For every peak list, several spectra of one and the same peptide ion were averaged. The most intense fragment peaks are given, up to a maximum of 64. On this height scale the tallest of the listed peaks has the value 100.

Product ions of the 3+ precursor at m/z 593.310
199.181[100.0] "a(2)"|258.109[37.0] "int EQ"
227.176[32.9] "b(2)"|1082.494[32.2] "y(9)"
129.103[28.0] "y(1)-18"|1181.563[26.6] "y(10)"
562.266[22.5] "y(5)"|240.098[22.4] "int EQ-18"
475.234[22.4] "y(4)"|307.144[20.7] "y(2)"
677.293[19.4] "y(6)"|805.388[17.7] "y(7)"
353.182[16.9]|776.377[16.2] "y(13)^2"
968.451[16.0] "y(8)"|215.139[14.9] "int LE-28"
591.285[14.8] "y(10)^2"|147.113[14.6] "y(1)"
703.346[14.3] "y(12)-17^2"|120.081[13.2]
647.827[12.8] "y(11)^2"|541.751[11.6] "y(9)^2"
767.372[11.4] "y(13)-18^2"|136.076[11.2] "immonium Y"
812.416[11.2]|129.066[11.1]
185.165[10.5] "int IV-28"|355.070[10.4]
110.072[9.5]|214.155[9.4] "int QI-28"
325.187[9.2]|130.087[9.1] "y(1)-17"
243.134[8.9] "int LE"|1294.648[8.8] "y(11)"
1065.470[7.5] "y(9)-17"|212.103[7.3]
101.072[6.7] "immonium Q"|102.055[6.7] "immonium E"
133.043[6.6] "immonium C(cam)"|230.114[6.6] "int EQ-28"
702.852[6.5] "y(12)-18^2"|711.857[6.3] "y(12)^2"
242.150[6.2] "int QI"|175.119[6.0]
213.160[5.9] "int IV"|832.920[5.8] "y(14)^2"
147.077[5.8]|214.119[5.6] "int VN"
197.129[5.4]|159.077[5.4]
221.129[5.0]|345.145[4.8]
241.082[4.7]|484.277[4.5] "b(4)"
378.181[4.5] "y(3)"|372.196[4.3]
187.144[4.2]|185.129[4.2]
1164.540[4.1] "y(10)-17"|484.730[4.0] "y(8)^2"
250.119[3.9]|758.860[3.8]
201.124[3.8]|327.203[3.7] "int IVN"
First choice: LLEQIVNYKDSPAC(+57.02)K
How sure: confident, 99%
Alternatives: none found
Modified residues: carbamidomethylation on C14 | Theoretical neutral mass: 1776.9080 Da | Intensity explained: 81% | Residues the ladder does not order: none

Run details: The sample was obtained from Escherichia coli. Dissociation method: HCD.